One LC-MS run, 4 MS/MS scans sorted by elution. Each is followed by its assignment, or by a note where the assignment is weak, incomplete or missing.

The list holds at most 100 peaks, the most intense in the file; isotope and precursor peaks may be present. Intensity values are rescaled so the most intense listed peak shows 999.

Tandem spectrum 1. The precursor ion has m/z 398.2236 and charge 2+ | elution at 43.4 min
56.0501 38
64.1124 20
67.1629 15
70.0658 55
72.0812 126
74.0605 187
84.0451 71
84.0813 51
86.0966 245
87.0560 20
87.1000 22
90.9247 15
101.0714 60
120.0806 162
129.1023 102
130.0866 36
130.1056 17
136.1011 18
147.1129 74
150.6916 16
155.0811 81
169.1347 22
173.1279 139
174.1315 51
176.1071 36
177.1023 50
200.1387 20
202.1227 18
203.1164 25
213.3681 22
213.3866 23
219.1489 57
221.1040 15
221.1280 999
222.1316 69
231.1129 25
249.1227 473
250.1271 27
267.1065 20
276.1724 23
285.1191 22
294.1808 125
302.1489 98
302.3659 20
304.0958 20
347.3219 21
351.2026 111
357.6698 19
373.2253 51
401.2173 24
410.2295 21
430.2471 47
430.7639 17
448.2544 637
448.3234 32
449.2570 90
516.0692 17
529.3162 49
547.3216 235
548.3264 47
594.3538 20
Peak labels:
70.0658  P immonium
72.0812  V immonium
74.0605  a(1)
84.0813  K-NH3 immonium
120.0806  F immonium
129.1023  y(1)-H2O
130.0866  y(1)-NH3
130.1056  y(1)-H2O M+1
147.1129  y(1)
155.0811  internal PG
221.1280  a(2)
222.1316  a(2) M+1
231.1129  b(2)-H2O
249.1227  b(2)
250.1271  b(2) M+1
276.1724  y(2)-H2O
294.1808  y(2)
302.1489  internal PGF
351.2026  y(3)
401.2173  internal FVPG
430.2471  y(4)-H2O
448.2544  y(4)
449.2570  y(4) M+1
547.3216  y(5)
548.3264  y(5) M+1
First choice: TFVPGFK
Match probability: 99%
Share of listed intensity explained: 74%

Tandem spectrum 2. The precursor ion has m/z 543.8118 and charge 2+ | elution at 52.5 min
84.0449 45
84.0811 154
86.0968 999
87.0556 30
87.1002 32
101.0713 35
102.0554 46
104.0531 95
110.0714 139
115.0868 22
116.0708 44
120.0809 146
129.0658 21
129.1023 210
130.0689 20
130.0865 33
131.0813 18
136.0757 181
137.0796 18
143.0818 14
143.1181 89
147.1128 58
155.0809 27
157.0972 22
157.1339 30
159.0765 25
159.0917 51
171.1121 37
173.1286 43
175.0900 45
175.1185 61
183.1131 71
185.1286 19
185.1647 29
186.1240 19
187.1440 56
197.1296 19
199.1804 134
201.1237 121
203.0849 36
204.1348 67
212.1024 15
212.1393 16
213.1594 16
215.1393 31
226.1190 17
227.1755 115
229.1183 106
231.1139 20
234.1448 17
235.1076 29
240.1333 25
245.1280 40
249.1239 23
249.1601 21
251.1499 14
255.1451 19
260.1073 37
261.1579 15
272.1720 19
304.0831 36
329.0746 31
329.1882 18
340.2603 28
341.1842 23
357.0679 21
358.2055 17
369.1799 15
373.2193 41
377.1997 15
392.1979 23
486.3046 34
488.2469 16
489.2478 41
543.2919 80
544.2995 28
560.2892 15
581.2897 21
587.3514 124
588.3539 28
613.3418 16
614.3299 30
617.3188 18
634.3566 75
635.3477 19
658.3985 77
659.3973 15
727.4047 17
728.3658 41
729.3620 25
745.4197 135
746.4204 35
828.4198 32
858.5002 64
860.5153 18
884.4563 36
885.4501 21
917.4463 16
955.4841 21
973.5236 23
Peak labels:
86.0968  L/I immonium
87.1002  L/I immonium M+1
175.1185  y(1)
201.1237  a(2)
229.1183  b(2)
255.1451  y(2)-NH3
272.1720  y(2)
373.2193  y(3)
486.3046  y(4)
587.3514  y(5)
588.3539  y(5) M+1
727.4047  y(7)-H2O
745.4197  y(7)
746.4204  y(7) M+1
858.5002  y(8)
973.5236  y(9)
First choice: LDLSATLTPR
Match probability: 65%
Could also be: LDISATLTPR (prob. 30%)
The sequence fits with Ile and with Leu.

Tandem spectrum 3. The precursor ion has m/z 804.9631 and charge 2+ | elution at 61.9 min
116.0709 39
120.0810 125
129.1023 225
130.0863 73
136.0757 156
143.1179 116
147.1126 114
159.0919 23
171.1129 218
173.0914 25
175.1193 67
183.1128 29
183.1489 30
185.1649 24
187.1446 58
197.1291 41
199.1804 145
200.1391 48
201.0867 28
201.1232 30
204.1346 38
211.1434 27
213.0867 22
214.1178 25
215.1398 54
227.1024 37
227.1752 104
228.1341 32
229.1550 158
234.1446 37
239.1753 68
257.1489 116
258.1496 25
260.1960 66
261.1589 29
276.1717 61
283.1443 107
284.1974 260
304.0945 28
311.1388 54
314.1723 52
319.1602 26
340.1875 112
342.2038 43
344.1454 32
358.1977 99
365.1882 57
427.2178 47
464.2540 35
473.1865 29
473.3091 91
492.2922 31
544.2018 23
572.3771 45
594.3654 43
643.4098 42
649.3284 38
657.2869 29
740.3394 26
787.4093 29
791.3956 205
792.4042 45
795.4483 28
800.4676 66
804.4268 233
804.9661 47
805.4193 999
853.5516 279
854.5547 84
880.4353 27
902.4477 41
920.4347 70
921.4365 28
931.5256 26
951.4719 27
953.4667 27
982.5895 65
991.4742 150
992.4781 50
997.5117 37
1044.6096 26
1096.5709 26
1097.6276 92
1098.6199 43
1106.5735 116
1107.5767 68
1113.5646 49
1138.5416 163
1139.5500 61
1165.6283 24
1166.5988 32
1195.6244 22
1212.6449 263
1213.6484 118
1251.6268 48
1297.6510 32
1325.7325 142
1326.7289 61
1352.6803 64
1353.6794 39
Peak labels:
129.1023  y(1)-H2O
130.0863  y(1)-NH3
143.1179  a(2)
147.1126  y(1)
171.1129  b(2)
260.1960  y(2)
284.1974  b(3)
340.1875  internal EPL
342.2038  internal IID
344.1454  internal IDD
473.1865  internal IDDE
473.3091  y(4)
572.3771  y(5)
594.3654  internal PLAVNV
643.4098  y(6)
804.9661  precursor²⁺
853.5516  y(8)
854.5547  y(8) M+1
982.5895  y(9)
1097.6276  y(10)
1195.6244  y(11)-NH3
1212.6449  y(11)
1213.6484  y(11) M+1
1325.7325  y(12)
1326.7289  y(12) M+1
First choice: AVIIDDEPLAVNVIK
Match probability: 99%
Share of listed intensity explained: 34%

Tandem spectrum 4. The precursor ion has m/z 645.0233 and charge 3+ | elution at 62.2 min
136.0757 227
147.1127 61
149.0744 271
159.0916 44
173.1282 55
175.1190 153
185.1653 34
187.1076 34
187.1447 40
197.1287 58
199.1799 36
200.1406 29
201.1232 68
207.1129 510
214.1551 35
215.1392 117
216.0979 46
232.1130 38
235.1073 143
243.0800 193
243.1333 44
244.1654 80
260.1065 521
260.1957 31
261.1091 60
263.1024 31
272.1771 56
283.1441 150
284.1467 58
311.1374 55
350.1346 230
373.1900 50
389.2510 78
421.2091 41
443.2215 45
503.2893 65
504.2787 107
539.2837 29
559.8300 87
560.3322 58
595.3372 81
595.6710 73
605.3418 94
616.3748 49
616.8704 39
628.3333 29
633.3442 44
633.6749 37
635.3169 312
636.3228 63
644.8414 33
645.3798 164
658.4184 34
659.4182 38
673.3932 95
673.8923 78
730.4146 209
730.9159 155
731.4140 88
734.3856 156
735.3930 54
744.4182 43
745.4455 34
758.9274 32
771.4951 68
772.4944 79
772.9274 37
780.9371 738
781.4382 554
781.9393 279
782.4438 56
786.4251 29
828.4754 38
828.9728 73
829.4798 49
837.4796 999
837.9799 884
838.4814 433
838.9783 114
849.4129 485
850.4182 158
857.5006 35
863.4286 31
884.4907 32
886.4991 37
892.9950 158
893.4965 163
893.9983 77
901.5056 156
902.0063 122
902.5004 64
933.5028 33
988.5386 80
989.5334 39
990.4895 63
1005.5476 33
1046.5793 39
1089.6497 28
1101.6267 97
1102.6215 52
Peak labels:
175.1190  y(1)
187.1076  internal VS
187.1447  internal IT-CO
197.1287  internal PV
207.1129  internal SF-CO
215.1392  internal IT
216.0979  internal TN
232.1130  a(2)
235.1073  internal SF
243.0800  b(2)-NH3
260.1065  b(2)
261.1091  b(2) M+1
373.1900  b(3)
443.2215  internal ITNN
503.2893  y(8)²⁺
559.8300  y(9)²⁺
560.3322  y(9)²⁺ M+1
605.3418  y(5)
616.3748  y(10)²⁺
673.3932  y(11)²⁺
673.8923  y(11)²⁺ M+1
730.4146  y(12)²⁺
730.9159  y(12)²⁺ M+1
731.4140  y(12)²⁺ M+2
744.4182  y(6)-NH3
780.9371  y(13)²⁺
781.4382  y(13)²⁺ M+1
781.9393  y(13)²⁺ M+2
782.4438  y(13)²⁺ M+3
828.4754  y(14)-H2O²⁺
828.9728  y(14)-NH3²⁺
829.4798  y(14)-NH3²⁺ M+1
837.4796  y(14)²⁺
837.9799  y(14)²⁺ M+1
838.4814  y(14)²⁺ M+2
838.9783  y(14)²⁺ M+3
857.5006  y(7)-NH3
892.9950  y(15)-NH3²⁺
893.4965  y(15)-NH3²⁺ M+1
893.9983  y(15)-NH3²⁺ M+2
901.5056  y(15)²⁺
902.0063  y(15)²⁺ M+1
902.5004  y(15)²⁺ M+2
988.5386  y(8)-NH3
989.5334  y(8)-NH3 M+1
1101.6267  y(9)-NH3
1102.6215  y(9)-NH3 M+1
First choice: MQITNNILMIRPVSFR
Match probability: 99%
Share of listed intensity explained: 66%

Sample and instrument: The sample comes from Maribacter sp. MAR_2009_72. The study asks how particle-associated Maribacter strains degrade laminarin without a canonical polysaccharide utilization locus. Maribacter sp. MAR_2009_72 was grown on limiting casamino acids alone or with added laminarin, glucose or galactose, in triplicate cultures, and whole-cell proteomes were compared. Protein digestion was performed with trypsin. Acquisition: HCD on Q Exactive HF.